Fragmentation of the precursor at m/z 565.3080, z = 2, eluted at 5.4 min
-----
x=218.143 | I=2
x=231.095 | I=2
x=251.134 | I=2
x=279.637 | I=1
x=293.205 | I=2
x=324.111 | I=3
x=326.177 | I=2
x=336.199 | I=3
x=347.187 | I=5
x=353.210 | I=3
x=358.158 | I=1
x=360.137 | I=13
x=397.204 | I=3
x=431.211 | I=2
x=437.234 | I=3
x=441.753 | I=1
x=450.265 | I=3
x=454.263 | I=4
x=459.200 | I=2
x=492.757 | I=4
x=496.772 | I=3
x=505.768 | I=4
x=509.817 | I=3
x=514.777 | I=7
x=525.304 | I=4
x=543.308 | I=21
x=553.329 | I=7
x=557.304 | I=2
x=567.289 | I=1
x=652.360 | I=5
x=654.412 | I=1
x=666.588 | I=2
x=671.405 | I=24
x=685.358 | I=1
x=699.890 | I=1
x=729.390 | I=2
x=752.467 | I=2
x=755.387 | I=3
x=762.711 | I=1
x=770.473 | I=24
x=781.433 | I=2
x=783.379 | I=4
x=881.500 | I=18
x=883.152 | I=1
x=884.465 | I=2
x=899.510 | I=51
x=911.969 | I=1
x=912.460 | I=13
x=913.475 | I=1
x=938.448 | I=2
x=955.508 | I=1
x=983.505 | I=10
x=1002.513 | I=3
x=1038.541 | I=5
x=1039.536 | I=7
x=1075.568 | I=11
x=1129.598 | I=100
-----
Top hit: TEEVKPVEAK [99%]
Mods: none
Formula: C49H84N12O18
Calculated monoisotopic mass: 1128.6027 Da
Error: -1.1 ppm
Share of listed intensity explained: 77%
Bond coverage: 8 of 9
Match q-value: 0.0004
Source protein: PH domain-containing protein (PDIGIT_LOCUS1095, A0A9W4U303)
Protein positions: 466-475
Annotated peaks:
b2	231.095
y6^2	336.199
y3	347.187
int. EEV	358.158
b3	360.137
int. PVEA	397.204
a4	431.211
y8-17^2	441.753
y8^2	450.265
int. EVKP	454.263
b4	459.200
y9-18^2	505.768
y9^2	514.777
y5-18	525.304
y5	543.308
y6	671.405
y7-18	752.467
y7	770.473
y8-18	881.500
a8	884.465
y8	899.510
b8	912.460
b9	983.505
precursor	1129.598

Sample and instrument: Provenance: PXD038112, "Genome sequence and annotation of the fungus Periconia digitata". Sample from Periconia digitata. Recorded for this sample: strain: Y3 (CNCM I-4278); material: mycelium. The peptides result from digestion with trypsin. The mass spectrometer used for acquisition was timsTOF Pro.